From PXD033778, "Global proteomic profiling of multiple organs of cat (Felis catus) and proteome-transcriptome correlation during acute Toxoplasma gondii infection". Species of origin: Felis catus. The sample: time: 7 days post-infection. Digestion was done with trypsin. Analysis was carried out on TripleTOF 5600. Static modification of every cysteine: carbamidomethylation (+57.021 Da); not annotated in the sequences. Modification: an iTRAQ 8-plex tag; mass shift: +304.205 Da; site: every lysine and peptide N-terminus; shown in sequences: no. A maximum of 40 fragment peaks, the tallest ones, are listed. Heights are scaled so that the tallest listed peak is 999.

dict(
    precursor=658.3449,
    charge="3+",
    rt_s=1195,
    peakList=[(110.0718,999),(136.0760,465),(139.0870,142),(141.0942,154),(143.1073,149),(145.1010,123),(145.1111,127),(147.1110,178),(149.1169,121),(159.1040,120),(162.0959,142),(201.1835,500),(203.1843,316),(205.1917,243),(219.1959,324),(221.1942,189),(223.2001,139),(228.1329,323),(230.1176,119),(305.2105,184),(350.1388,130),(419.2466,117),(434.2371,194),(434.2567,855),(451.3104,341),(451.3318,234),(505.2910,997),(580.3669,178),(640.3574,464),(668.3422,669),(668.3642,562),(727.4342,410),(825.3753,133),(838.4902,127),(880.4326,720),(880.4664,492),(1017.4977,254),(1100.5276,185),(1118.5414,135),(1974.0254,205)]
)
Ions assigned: 451.3104: y1 +K; 580.3669: y2 +E; 727.4342: y3 +F; 434.2567: b1 +E; 505.2910: b2 +A; 668.3642: b3 +Y; 880.4326: b5 +PD; 1017.4977: b6 +H; 1118.5414: b7 +T; 419.2466: y4-H2O(2+); 1100.5276: b7-H2O; 640.3574: a3; 110.0718: imm. H; 136.0760: imm. Y
Candidates:
1. EAYPDHTQFEK (0.99)
Chemical formula: C75[13C]14H133N21[15N]2O27
Calculated mass: 1972.0152 Da
Matched intensity: 54%
Cleavages seen: 9 of 10
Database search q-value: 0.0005
Protein's organism: Felis catus
Order not fixed by the main ion series: P4-D5